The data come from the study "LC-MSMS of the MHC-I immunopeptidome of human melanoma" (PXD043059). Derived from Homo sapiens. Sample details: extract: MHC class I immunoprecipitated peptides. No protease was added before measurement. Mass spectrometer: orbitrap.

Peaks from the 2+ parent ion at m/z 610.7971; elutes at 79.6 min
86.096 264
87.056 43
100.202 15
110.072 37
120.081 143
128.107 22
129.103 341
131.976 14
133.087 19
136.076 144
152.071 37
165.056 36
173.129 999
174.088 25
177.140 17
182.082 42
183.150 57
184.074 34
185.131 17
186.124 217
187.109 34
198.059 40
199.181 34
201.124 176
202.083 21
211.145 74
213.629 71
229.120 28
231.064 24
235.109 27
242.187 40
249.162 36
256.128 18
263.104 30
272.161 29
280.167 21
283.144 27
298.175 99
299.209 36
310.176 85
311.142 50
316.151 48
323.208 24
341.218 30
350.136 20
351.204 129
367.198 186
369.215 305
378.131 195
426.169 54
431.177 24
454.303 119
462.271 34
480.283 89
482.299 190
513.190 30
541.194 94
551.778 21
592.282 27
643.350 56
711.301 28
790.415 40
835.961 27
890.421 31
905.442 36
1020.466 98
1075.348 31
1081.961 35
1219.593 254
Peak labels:
86.10	immonium L/I
120.08	immonium F
136.08	immonium Y
173.13	a2
182.08	y1
186.12	int. GK
201.12	b2
229.12	int. LD
231.06	int. DD
235.11	int. DF-CO
263.10	int. DF
283.14	int. FY-CO
299.21	int. IGK
310.18	y2
311.14	int. FY
316.15	b3
367.20	y3
378.13	int. DDF
426.17	int. DFY
431.18	b4
462.27	y4-H2O
480.28	y4
541.19	int. DDFY
643.35	y5
790.42	y6
905.44	y7
1020.47	y8
Candidate: SLDDFYIGKY
Reliability: near certain, 99%
Chemical formula: C58H81N11O18
Monoisotopic mass: 1219.5761 Da
Error: +2.9 ppm
Intensity explained: 56%
Bond coverage: 8 of 9
Taxon: Homo sapiens
Stretches of unproven order: S1-L2